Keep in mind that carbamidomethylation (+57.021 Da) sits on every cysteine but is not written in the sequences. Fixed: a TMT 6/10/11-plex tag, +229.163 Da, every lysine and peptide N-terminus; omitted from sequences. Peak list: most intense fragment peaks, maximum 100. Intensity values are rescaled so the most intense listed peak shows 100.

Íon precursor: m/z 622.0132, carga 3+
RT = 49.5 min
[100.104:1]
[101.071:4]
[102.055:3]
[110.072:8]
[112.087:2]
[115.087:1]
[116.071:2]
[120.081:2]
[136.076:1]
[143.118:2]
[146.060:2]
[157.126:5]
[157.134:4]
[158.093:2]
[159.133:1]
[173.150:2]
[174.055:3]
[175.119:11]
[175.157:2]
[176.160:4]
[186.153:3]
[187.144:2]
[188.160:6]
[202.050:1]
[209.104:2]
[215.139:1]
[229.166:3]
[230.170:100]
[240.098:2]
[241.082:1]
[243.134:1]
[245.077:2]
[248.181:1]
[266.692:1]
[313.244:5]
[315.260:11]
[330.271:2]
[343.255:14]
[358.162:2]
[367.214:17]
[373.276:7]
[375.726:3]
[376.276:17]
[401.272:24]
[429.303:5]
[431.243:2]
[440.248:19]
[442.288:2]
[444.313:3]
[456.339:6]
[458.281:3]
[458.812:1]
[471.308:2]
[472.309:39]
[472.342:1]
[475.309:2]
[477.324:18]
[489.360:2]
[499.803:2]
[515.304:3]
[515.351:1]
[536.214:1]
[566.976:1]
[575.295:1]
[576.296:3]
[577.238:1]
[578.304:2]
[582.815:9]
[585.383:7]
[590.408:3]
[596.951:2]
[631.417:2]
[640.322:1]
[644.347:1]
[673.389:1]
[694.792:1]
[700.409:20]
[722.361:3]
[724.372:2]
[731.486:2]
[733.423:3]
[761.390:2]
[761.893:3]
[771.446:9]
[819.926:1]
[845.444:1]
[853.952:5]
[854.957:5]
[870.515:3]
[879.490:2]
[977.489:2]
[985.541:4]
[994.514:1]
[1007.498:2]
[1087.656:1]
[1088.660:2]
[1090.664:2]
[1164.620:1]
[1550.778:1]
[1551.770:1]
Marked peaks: {"175.119": "y1 +R", "266.692": "y2++ +K", "375.726": "y3++ +W(diox)", "879.490": "y4 +E", "440.248": "y4++", "994.514": "y5 +D", "1164.620": "y7 +AV", "582.815": "y7++", "640.322": "y8++ +D", "761.390": "y10++ +LE", "343.255": "b1 +I", "456.339": "b2 +L", "585.383": "b3 +E", "700.409": "b4 +D", "771.446": "b5 +A", "870.515": "b6 +V", "985.541": "b7 +D", "158.093": "y1-NH3", "515.351": "y2-NH3", "733.423": "y3-NH3", "367.214": "y3-NH3++", "431.243": "y4-H2O++", "977.489": "y5-NH3", "315.260": "a1", "358.162": "int(LED)", "102.055": "imm E", "112.087": "imm R-NH3", "230.170": "cleaved tag", "761.893": "y10++ 13C"}
ID: ILEDAVDEW(diox)KR
Estimated confidence: very likely
Not ruled out: none found
Bonds covered: 10 of 10 | Precursor neutral mass: 1863.018 Da | Residues whose order the peaks leave open: none

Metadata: The origin of the sample is Mus musculus. The protease used was trypsin. Instrument = Q Exactive; fragmentation = HCD.